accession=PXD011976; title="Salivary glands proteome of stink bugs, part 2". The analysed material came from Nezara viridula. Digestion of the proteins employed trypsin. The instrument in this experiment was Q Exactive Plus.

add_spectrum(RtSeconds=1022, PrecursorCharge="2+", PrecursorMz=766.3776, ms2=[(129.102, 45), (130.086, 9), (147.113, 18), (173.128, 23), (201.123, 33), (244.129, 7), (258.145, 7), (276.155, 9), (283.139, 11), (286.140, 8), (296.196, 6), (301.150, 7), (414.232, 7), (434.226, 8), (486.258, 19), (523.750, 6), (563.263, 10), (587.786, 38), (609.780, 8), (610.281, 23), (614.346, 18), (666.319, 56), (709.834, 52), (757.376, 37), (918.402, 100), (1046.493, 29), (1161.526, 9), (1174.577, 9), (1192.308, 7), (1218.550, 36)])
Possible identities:
1. ISIGDKPEEEGTEK	0.99
Formula: C64H106N16O27
Precursor error: -0.4 ppm
Bonds covered: 10 of 13
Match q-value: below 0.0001
From protein: Density-regulated protein (NEZAVI_LOCUS6984, A0A9P0H7X0)
Species: Nezara viridula
Observed mass: 1530.741 Da
Identified fragments:
- y1, 147.113
- y2, 276.155
- y4, 434.226
- y5, 563.263
- y8, 918.402
- y9, 1046.493
- y9^2+, 523.750
- y10, 1161.526
- y11, 1218.550
- y11^2+, 609.780
- y12^2+, 666.319
- y13^2+, 709.834
- b2, 201.123
- b5, 486.258
- b6, 614.346
- y1-H2O, 129.102
- y1-NH3, 130.086
- y2-H2O, 258.145
- b3-H2O, 296.196
- a2, 173.128
- parent-H2O^2+, 757.376
- int(DK), 244.129
- int(IGD), 286.140
- int(GDK), 301.150
- int(IGDK), 414.232